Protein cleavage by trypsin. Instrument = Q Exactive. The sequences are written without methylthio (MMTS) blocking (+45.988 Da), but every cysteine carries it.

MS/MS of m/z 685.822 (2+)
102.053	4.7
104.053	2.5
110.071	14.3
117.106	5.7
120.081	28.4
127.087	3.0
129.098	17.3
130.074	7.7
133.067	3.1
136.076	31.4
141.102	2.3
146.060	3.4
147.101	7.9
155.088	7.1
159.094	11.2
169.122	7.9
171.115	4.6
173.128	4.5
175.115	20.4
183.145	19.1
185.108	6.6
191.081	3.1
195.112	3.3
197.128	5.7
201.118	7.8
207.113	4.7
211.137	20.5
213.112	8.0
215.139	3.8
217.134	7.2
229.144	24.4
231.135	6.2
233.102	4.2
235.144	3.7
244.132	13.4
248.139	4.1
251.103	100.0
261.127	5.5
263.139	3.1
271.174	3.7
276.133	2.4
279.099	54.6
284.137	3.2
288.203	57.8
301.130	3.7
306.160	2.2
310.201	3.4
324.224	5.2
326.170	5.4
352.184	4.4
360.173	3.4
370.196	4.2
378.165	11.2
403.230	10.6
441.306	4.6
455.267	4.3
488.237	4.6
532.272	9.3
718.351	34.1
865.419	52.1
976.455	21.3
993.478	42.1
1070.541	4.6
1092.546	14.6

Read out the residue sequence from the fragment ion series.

The precursor is at m/z 685.822, its charge is 2+, and its neutral mass is 1369.629 Da.

y series read C-terminus first; origin at water plus a proton (19.018):
y2 288.203: +269.185 = a gap consistent with L/I + R
y3 403.230: +115.027 = D
y4 532.272: +129.042 = E
y5 718.351: +186.079 = W
y6 865.419: +147.068 = F
y7 993.478: +128.059 = Q
y8 1092.546: +99.068 = V
Gap between the last y ion and the whole peptide (MH+): 278.09 = a gap consistent with D + Y, or F + M, or M + M(+15.99)

The b ions, taken from the N-terminus, build up from a proton (1.007):
b2 279.099: +278.092 = a gap consistent with D + Y, or F + M, or M + M(+15.99)
b3 378.165: +99.066 = V

Combined: [gap 278.092]VQFWED[gap 269.185]. These steps give only the mass of each gap.

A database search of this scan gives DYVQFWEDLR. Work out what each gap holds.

Gap 278.092 -> DY (278.090)
Gap 269.185 -> LR (269.185)
The peptide's calculated mass is 1369.630 Da.

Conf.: confident, 99%
Peaks accounted for: 251.103 is a2; 288.203 is y2; 279.099 is b2; 865.419 is y6; 993.478 is y7; 718.351 is y5; 136.076 is imm(Y); 120.081 is imm(F); 976.455 is y7-NH3; 1092.546 is y8; 159.094 is imm(W); 378.165 is b3; 403.230 is y3; 532.272 is y4; 102.053 is imm(E); 488.237 is y7-H2O++; 248.139 is int(QF-CO); 271.174 is y2-NH3; 235.144 is int(YV-CO); 263.139 is int(YV); 276.133 is int(QF)